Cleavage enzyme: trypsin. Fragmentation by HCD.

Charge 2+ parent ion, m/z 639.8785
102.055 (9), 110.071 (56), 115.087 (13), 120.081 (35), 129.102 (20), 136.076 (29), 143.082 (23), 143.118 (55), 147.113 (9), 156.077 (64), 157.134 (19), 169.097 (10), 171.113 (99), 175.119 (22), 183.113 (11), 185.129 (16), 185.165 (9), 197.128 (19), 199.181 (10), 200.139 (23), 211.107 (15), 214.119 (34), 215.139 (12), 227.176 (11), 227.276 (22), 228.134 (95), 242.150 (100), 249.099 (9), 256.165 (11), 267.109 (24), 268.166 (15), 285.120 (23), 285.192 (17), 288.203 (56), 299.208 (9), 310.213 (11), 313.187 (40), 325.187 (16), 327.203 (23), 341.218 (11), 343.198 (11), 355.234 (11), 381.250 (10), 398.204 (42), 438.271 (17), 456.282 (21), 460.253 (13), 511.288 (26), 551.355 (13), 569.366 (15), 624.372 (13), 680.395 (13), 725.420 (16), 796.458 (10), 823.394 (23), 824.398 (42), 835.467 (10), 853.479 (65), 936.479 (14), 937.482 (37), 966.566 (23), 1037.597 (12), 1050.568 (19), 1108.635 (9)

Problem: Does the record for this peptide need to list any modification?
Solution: Negative.

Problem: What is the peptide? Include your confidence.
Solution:
1) VAAALGATLLLEH, probability 0.99

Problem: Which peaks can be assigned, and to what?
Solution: imm(E) = 102.055 | imm(H) = 110.071 | int. AA-CO = 115.087 | int. AA = 143.082 | a_2 = 143.118 | y_1 = 156.077 | int. AL-CO = 157.134 | b_2 = 171.113 | int. AL = 185.129 | int. TL-H2O = 197.128 | int. LL-CO = 199.181 | int. AAA = 214.119 | int. TL = 215.139 | int. LL = 227.176 | b_3 = 242.150 | int. AAL = 256.165 | y_2-H2O = 267.109 | y_2 = 285.120 | a_4 = 285.192 | b_4 = 313.187 | int. AAAL = 327.203 | int. LGAT = 343.198 | y_3 = 398.204 | y_4 = 511.288 | y_5 = 624.372 | y_6 = 725.420 | y_7 = 796.458 | y_8-H2O = 835.467 | y_8 = 853.479 | y_9 = 966.566 | y_10 = 1037.597 | y_11 = 1108.635

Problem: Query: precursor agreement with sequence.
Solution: The calculated m/z comes out at 639.8744, for an error of +6.3 ppm.

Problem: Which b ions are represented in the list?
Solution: b2, b3 and b4.

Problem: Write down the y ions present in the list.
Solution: y1, y2, y3, y4, y5, y6, y7, y8, y9, y10 and y11.